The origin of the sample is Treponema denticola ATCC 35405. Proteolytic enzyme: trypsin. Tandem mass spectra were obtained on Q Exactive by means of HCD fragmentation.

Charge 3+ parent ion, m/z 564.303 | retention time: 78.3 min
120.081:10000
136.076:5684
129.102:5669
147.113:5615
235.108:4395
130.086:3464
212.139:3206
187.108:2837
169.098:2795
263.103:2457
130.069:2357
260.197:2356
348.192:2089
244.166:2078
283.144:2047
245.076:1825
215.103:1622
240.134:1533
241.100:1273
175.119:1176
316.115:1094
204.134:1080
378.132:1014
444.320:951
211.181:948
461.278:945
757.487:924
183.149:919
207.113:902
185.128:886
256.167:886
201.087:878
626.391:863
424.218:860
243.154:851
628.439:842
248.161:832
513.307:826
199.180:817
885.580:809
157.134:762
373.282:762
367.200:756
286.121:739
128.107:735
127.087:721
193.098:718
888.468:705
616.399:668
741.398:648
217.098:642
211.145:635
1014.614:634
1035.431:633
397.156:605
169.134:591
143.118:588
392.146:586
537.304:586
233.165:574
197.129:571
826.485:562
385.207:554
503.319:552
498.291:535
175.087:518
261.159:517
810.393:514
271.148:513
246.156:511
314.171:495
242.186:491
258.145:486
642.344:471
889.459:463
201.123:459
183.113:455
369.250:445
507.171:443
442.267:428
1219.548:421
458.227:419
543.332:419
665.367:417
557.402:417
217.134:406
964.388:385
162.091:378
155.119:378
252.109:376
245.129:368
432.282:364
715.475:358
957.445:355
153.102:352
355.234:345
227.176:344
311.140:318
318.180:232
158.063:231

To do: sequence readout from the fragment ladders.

With a charge of 3+, the precursor at m/z 564.303 amounts to 1689.887 Da as a neutral molecule.

Reading from the C-terminal end, the y series starts at water plus a proton (19.018):
y1 147.113: +128.095 = K
y2 260.197: +113.084 = L/I
y3 373.282: +113.085 = L/I
y4 444.320: +71.038 = A
y5 557.402: +113.082 = L/I
y6 628.439: +71.037 = A
y7 757.487: +129.048 = E
y8 885.580: +128.093 = K
y9 1014.614: +129.034 = E
MH+ minus the last y ion: 676.28 = a gap of unknown composition

Partial sequence: {676.28}EKEALALLK. I and L are not distinguished.

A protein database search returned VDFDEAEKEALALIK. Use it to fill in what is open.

- VDFDEA: calculated 676.270, observed 676.28
Total: 1689.883 Da calculated, 1689.887 Da from the precursor.

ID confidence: 99%
Peak labels:
immonium F	120.081
y1-H2O	129.102
y1-NH3	130.086
y1	147.113
a2	187.108
b2	215.103
y2-H2O	242.186
int(ALA)	256.167
y2	260.197
int(EAL)	314.171
int(DEA)	316.115
int(ALAL)	369.250
y3	373.282
int(DFD)	378.132
int(EALA)	385.207
int(FDE)	392.146
int(KEAL)	442.267
y4	444.320
int(EAEK)	458.227
int(DFDE)	507.171
y10²⁺	543.332
y5	557.402
y6	628.439
y12²⁺	665.367
y7	757.487
y8	885.580
y9	1014.614